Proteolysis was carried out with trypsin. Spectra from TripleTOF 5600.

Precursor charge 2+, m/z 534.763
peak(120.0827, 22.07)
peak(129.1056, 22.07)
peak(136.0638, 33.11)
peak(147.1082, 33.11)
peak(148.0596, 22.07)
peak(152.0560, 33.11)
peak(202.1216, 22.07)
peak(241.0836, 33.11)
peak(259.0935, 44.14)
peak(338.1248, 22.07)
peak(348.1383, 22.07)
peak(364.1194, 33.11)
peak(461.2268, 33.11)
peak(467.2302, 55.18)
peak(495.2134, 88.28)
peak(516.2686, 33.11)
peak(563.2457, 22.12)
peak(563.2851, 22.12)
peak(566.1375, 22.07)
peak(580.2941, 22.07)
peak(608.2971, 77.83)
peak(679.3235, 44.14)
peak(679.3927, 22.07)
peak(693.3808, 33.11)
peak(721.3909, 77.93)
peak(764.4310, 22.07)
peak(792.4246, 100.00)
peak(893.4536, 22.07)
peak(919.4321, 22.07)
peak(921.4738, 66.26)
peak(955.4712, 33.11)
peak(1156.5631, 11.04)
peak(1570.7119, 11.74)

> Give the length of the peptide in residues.
Peptide length = 9 residues.

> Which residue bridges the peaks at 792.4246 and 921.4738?
The match is glutamate (E): gap 129.0492, residue mass 129.0426.

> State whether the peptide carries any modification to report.
No, none.

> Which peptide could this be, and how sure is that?
- IDEHLLAEE	near certain, 99%

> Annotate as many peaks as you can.
y1 at 148.0596 | y2-H2O at 259.0935 | y3 at 348.1383 | y4 at 461.2268 | b4 at 495.2134 | b5 at 608.2971 | b6 at 721.3909 | a7 at 764.4310 | b7 at 792.4246 | b8 at 921.4738

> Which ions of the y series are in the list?
y1, y3 and y4.